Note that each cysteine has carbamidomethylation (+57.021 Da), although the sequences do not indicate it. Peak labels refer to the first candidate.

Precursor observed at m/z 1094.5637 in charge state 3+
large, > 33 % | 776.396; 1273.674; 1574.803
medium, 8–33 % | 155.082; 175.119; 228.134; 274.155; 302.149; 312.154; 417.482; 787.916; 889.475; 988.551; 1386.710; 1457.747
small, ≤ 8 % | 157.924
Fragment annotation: 175.12 (y1 +R) | 776.40 (y6) | 889.48 (y7 +L) | 988.55 (y8 +V) | 1273.67 (y11 +PST) | 1574.80 (y14 +PGF) | 787.92 (y14++) | 155.08 (int. PG) | 228.13 (int. NL) | 302.15 (int. PGF) | 312.15 (int. PVD)
Peptide: GLLPVDLLACNLDQGQPGFPSTVLPEFLDR (low)

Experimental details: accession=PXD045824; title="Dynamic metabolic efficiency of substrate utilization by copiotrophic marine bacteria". The study's record names Alteromonas macleodii and Ruegeria pomeroyi DSS-3. The digestion used trypsin. Instrument used: Orbitrap Fusion.